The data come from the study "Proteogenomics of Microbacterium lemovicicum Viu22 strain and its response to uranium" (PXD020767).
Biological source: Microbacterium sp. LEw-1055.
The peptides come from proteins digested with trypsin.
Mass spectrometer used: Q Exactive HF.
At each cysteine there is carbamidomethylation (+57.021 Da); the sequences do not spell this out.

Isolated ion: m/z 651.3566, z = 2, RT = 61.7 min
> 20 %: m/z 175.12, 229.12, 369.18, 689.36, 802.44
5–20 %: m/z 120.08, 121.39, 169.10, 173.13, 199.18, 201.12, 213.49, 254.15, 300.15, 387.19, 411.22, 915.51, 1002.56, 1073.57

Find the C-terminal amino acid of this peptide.
Arginine, R.

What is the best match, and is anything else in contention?
LDASILPATSASR (99%)

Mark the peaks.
[(169.10, "int(PA)"), (175.12, "y1"), (201.12, "a2"), (229.12, "b2"), (300.15, "b3"), (369.18, "b4-H2O"), (387.19, "b4"), (689.36, "y7"), (802.44, "y8"), (915.51, "y9"), (1002.56, "y10"), (1073.57, "y11")]